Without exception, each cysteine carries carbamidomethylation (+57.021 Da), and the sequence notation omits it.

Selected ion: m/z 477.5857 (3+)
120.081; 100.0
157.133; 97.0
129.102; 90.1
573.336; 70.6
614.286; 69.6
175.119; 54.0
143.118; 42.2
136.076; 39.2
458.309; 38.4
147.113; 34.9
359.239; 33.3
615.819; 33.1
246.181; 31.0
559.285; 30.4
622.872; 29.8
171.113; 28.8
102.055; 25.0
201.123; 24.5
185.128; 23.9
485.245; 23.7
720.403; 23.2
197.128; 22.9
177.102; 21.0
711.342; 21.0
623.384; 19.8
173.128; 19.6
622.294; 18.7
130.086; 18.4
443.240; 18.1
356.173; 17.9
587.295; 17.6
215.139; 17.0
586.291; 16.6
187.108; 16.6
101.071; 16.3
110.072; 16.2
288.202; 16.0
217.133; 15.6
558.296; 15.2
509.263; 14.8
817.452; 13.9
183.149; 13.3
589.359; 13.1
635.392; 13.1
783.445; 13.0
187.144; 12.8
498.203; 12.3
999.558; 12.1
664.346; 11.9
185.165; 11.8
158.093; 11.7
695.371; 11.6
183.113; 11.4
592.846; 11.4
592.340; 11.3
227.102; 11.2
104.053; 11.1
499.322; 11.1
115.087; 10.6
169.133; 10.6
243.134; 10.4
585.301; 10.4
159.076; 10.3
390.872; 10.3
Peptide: VRDNEPFDVALR
ID confidence: 99%
Could also be: none close
Calculated monoisotopic mass: 1429.7314 Da | Mass error: +2.7 ppm | Bond coverage: 8 of 11 | Precursor neutral mass: 1429.735 Da | Residues whose order the peaks leave open: V1-N4
Marked peaks: immonium E = 102.06 | b2-NH3++ = 120.08 | y1-NH3+ = 158.09 | y1+ = 175.12 | b3-H2O++ = 177.10 | y2+ = 288.20 | b6++ = 356.17 | y3+ = 359.24 | y4+ = 458.31 | b4+ = 485.25 | y5+ = 573.34 | a5+ = 586.29 | b5+ = 614.29 | b6+ = 711.34 | y6+ = 720.40 | y7+ = 817.45

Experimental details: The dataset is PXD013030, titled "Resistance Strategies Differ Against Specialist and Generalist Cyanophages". Conditions of this sample: organism: Synechococcus; treatment: cyanophage infection. Enzyme: trypsin. MS2 spectra: HCD, acquired on Q Exactive.